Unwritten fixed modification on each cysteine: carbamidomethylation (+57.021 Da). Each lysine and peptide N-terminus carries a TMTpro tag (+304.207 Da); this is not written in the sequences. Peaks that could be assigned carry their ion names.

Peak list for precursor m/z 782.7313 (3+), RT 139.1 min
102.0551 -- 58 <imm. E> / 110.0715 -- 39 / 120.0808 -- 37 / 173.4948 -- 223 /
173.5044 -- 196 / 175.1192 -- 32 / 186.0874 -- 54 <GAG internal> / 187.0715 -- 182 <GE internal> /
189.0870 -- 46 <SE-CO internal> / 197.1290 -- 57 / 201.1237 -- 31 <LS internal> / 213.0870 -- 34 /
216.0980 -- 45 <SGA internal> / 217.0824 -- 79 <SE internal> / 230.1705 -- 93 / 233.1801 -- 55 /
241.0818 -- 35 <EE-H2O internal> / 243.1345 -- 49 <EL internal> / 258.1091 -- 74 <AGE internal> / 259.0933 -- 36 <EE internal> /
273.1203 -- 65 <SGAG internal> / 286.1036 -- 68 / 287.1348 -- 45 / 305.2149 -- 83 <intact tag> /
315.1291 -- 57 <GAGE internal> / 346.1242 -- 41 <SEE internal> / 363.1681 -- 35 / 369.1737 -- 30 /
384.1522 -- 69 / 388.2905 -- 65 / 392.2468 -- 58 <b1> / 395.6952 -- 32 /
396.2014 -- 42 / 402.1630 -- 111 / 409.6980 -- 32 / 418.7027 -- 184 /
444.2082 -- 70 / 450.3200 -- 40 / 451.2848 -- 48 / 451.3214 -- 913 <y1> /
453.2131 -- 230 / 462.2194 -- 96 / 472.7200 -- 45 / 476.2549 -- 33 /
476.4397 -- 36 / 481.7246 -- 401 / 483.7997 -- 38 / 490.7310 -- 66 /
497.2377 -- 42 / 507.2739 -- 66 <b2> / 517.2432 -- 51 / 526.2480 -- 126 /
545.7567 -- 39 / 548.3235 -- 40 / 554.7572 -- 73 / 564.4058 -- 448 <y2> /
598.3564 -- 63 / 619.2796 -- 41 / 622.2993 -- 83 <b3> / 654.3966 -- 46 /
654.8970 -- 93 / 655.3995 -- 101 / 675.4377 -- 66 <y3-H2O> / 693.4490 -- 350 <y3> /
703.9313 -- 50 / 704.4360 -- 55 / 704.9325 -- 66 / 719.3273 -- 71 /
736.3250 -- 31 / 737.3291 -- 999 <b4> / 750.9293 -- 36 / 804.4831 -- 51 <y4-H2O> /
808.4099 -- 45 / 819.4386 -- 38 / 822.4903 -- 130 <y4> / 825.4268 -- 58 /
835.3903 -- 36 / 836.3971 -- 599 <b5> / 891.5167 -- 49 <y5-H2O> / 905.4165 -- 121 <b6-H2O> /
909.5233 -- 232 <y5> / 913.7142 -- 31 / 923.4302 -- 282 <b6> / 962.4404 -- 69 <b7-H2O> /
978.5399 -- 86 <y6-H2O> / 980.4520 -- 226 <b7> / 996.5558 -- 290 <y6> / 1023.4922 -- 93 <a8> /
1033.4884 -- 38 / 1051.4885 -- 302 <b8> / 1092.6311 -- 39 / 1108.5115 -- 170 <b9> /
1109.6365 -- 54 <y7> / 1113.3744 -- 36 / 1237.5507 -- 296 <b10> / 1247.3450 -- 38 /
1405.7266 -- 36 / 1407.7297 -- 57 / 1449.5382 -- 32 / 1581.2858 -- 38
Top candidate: SDDDVSGAGELSSEELK
Posterior probability: 99%
Modified residues: only the fixed ones | Elemental formula: C85[13C]14H162N20[15N]4O40 | Error: -0.4 ppm | Matched intensity: 63% | Bond coverage: 16 of 16 | Protein match: DNA replication licensing factor MCM7 (Mcm7, Q61881) | Order not fixed by the main ion series: none

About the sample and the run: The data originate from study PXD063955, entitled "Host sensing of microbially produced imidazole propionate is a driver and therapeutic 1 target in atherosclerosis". Organism of origin: Mus musculus. Protein cleavage by trypsin. Fragmentation was carried out by HCD, with Orbitrap Fusion as the instrument.